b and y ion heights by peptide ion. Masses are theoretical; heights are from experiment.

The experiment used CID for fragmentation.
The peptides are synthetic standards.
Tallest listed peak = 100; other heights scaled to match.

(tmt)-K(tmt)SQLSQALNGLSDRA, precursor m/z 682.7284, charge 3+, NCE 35
246.1561=19% [y_2]
294.2177=4% [b_1²⁺]
337.7337=4% [b_2²⁺]
401.7630=40% [b_3²⁺]
448.2150=9% [y_4]
458.7460=31% [y_9²⁺]
501.8210=32% [b_5²⁺]
561.2991=5% [y_5]
565.8503=75% [b_6²⁺]
587.4281=23% [b_1]
601.3689=100% [b_7²⁺]
618.3206=27% [y_6]
622.8333=1% [y_12²⁺]
657.9109=44% [b_8²⁺]
674.4601=5% [b_2]
714.9324=49% [b_9²⁺]
730.3786=1% [y_14²⁺]
732.3635=34% [y_7]
743.4431=36% [b_10²⁺]
799.9852=22% [b_11²⁺]
802.5187=6% [b_3]
843.5012=6% [b_12²⁺]
845.4476=30% [y_8]
901.0146=61% [b_13²⁺]
915.6028=6% [b_4]
916.4847=27% [y_9]
1002.6348=5% [b_5]
1044.5432=10% [y_10]
1130.6934=4% [b_6]
1131.5753=17% [y_11]
1201.7305=3% [b_7]
1244.6593=4% [y_12]
1314.8146=1% [b_8]
1459.7500=3% [y_14]

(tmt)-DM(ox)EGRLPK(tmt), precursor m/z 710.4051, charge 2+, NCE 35
473.3285=1% [y_2]
538.3102=5% [y_7²⁺]
621.2751=1% [b_3]
678.2966=100% [b_4]
799.5352=1% [y_5]

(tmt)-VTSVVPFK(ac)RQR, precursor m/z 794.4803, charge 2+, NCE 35
303.1775=6% [y_2]
329.2386=21% [b_1]
430.2863=17% [b_2]
459.2786=3% [y_3]
486.7905=3% [y_7²⁺]
517.3184=24% [b_3]
536.3247=1% [y_8²⁺]
565.3445=2% [b_8²⁺]
579.8408=5% [y_9²⁺]
616.3867=41% [b_4]
629.3842=9% [y_4]
630.3646=15% [y_10²⁺]
643.3951=19% [b_9²⁺]
707.4244=28% [b_10²⁺]
715.4551=100% [b_5]
776.4526=49% [y_5]
812.5079=16% [b_6]
873.5054=34% [y_6]
959.5764=6% [b_7]
972.5737=15% [y_7]
1071.6422=9% [y_8]
1129.6819=5% [b_8]
1158.6742=6% [y_9]
1259.7219=13% [y_10]
1285.7830=9% [b_9]
1413.8416=17% [b_10]

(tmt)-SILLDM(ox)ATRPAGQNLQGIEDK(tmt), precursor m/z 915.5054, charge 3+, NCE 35
317.2022=11% [b_1]
367.2183=1% [y_4²⁺]
376.2757=81% [y_1]
430.2863=16% [b_2]
459.7583=1% [y_6²⁺]
491.3027=18% [y_2]
516.3004=2% [y_7²⁺]
543.3704=29% [b_3]
573.3218=5% [y_8²⁺]
620.3453=17% [y_3]
623.8550=17% [b_9²⁺]
656.4544=35% [b_4]
665.8618=2% [y_10²⁺]
701.3804=2% [y_11²⁺]
733.4293=7% [y_4]
736.4106=2% [b_12²⁺]
749.9068=23% [y_12²⁺]
771.4814=100% [b_5]
790.4508=26% [y_5]
800.4399=7% [b_13²⁺]
827.9573=18% [y_13²⁺]
857.4614=19% [b_14²⁺]
878.4812=11% [y_14²⁺]
918.5094=2% [y_6]
978.0327=24% [b_16²⁺]
987.5175=80% [y_16²⁺]
989.5539=4% [b_7]
1006.5435=11% [b_17²⁺]
1031.5934=26% [y_7]
1045.0309=16% [y_17²⁺]
1063.0854=14% [b_18²⁺]
1090.6016=5% [b_8]
1101.5730=11% [y_18²⁺]
1127.6068=19% [b_19²⁺]
1145.6364=7% [y_8]
1158.1150=19% [y_19²⁺]
1185.1202=91% [b_20²⁺]
1214.6570=10% [y_20²⁺]
1246.7026=9% [b_9]
1273.6949=2% [y_9]
1330.7164=3% [y_10]
1343.7555=2% [b_10]
1414.7926=2% [b_11]
1471.8140=1% [b_12]
1498.8063=10% [y_12]
1599.8726=4% [b_13]
1713.9155=2% [b_14]
1755.9551=1% [y_14]

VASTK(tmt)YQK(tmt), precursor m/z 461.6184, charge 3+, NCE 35
171.1128=12% [b_2]
188.6415=3% [y_1²⁺]
252.6708=3% [y_2²⁺]
258.1448=7% [b_3]
334.2025=26% [y_3²⁺]
359.1925=39% [b_4]
376.2757=96% [y_1]
440.2605=86% [b_6²⁺]
504.3343=81% [y_2]
512.8314=35% [y_4²⁺]
563.3552=34% [y_5²⁺]
606.8713=100% [y_6²⁺]
642.3898=11% [y_7²⁺]
667.3976=82% [y_3]
716.4504=14% [b_5]

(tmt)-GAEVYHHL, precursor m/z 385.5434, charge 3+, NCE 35
132.1019=8% [y_1]
136.0781=9% [immonium Y]
203.6135=4% [y_3²⁺]
269.1608=16% [y_2]
285.1452=31% [y_4²⁺]
287.1917=1% [b_1]
334.6794=34% [y_5²⁺]
358.2288=38% [b_2]
399.2007=3% [y_6²⁺]
406.2197=23% [y_3]
443.7346=8% [b_6²⁺]
487.2714=68% [b_3]
512.2641=100% [b_7²⁺]
569.2831=46% [y_4]
586.3398=39% [b_4]
668.3515=7% [y_5]
749.4031=1% [b_5]
886.4620=3% [b_6]

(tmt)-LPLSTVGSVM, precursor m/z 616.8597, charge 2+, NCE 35
249.1267=25% [y_2]
343.2543=88% [b_1]
393.1802=25% [y_4]
492.2487=25% [y_5]
553.3911=75% [b_3]
593.2963=12% [y_6]
640.4232=12% [b_4]
680.3284=12% [y_7]
741.4708=38% [b_5]
840.5392=62% [b_6]
890.4652=100% [y_9]
897.5607=12% [b_7]
984.5927=62% [b_8]

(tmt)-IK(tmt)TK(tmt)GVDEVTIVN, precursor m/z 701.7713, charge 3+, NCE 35
232.1292=1% [y_2]
651.8770=2% [y_10²⁺]
657.9575=100% [b_6²⁺]
715.4709=14% [b_7²⁺]
779.9922=3% [b_8²⁺]
829.5264=9% [b_9²⁺]
880.0502=16% [b_10²⁺]
881.0297=16% [y_12²⁺]
936.5923=43% [b_11²⁺]
986.1265=20% [b_12²⁺]

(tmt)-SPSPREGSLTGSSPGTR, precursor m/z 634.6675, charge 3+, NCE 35
215.6241=1% [y_4²⁺]
259.1401=3% [y_5²⁺]
276.1666=2% [y_2]
317.2022=42% [b_1]
333.1881=2% [y_3]
377.7241=36% [b_5²⁺]
381.6907=1% [y_8²⁺]
414.2550=5% [b_2]
430.2408=39% [y_4]
438.2327=2% [y_9²⁺]
442.2454=18% [b_6²⁺]
470.7561=7% [b_7²⁺]
481.7487=1% [y_10²⁺]
501.2870=52% [b_3]
510.2594=1% [y_11²⁺]
514.2722=15% [b_8²⁺]
517.2729=17% [y_5]
570.8141=20% [b_9²⁺]
574.7808=1% [y_12²⁺]
598.3398=6% [b_4]
604.3049=27% [y_6]
621.3380=26% [b_10²⁺]
649.8488=18% [b_11²⁺]
652.8313=2% [y_13²⁺]
661.3264=65% [y_7]
693.3647=51% [b_12²⁺]
701.3577=20% [y_14²⁺]
736.8807=68% [b_13²⁺]
744.8737=7% [y_15²⁺]
754.4409=3% [b_5]
762.3741=76% [y_8]
785.4072=8% [b_14²⁺]
793.4001=100% [y_16²⁺]
813.9179=53% [b_15²⁺]
864.4417=75% [b_16²⁺]
875.4581=27% [y_9]
962.4902=7% [y_10]
1019.5116=23% [y_11]
1027.5370=1% [b_8]
1140.6211=2% [b_9]
1148.5542=19% [y_12]
1298.6902=2% [b_11]
1385.7222=1% [b_12]
1472.7543=2% [b_13]

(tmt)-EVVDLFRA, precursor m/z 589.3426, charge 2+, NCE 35
359.2128=8% [b_1]
393.2245=2% [y_3]
458.2812=7% [b_2]
506.3085=86% [y_4]
544.8187=24% [b_7²⁺]
557.3496=7% [b_3]
621.3355=2% [y_5]
672.3766=100% [b_4]
720.4039=5% [y_6]
785.4606=15% [b_5]
819.4723=7% [y_7]
932.5291=7% [b_6]